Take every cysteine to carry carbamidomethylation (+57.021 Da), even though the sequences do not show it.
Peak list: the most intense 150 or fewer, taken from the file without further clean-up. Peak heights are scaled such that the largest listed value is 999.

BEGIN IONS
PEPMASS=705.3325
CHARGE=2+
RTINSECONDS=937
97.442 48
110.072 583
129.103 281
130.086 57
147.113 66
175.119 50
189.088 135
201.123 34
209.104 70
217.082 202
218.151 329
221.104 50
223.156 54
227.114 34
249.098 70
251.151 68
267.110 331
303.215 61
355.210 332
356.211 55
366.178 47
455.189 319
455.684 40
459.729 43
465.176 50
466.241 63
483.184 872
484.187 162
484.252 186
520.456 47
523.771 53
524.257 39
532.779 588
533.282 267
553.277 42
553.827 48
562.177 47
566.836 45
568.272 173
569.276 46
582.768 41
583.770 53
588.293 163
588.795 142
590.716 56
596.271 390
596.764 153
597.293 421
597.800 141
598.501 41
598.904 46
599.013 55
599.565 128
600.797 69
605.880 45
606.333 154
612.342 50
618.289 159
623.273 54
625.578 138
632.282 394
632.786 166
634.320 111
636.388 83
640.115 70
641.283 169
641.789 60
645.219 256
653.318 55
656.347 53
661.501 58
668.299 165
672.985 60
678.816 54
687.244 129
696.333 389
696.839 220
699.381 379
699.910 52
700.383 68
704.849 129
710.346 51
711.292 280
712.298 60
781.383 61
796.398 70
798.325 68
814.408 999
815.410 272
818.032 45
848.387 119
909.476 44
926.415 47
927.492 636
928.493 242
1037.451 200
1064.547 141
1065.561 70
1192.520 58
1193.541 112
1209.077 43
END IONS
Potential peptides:
1. SEEHIDSKEHAK, probability 90%
Calculated mass: 1408.6583 Da | Mass error: -5.5 ppm | Intensity explained: 77% | Bond coverage: 10 of 11 | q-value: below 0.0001 | From protein: Microtubule-associated protein 2 (Map2, P20357) | Taxon: Mus musculus | Observed mass: 1408.650 Da | Order not fixed by the main ion series: S1-E2
Identified fragments:
814.41	y7
483.18	b4
927.49	y8
532.78	y9 2+
110.07	imm H
597.29	y10 2+
632.28	b11 2+
596.27	b5
696.33	parent-H2O 2+
699.38	y6
355.21	y3
267.11	EH internal
218.15	y2
455.19	a4
129.10	y1-H2O
711.29	b6
815.41	y7 isotope
533.28	y9 2+ isotope
928.49	y8 isotope
696.84	parent-H2O 2+ isotope
217.08	b2
1037.45	b9-H2O
484.25	y4
568.27	a5
632.79	b11 2+ isotope
588.29	y10-H2O 2+
484.19	b4 isotope
596.76	b10 2+
588.80	y10-H2O 2+ isotope
597.80	y10 2+ isotope
1064.55	y9
189.09	a2
249.10	EH-H2O internal
796.40	y7-H2O
209.10	HA internal
251.15	HI internal
798.33	b7
700.38	y6 isotope
147.11	y1
466.24	y4-H2O
712.30	b6 isotope
1192.52	b10
130.09	y1-NH3
356.21	y3 isotope
653.32	y11-NH3 2+
623.27	b11-H2O 2+
223.16	HI-CO internal
523.77	y9-H2O 2+
465.18	b4-H2O
612.34	y5
366.18	HID internal
926.42	b8
569.28	a5 isotope
909.48	y8-H2O
524.26	y9-NH3 2+
201.12	y2-NH3

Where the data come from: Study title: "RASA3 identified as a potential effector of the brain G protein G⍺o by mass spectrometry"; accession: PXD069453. Sample origin: Mus musculus. The sample: material: whole brain lysate immunoprecipitate; treatment: anti-Gαo IP, GTPγS; dose: 100 µM nucleotide; extract: gel plug in-gel tryptic digest. enzyme=trypsin. The spectra were recorded on Q Exactive Plus.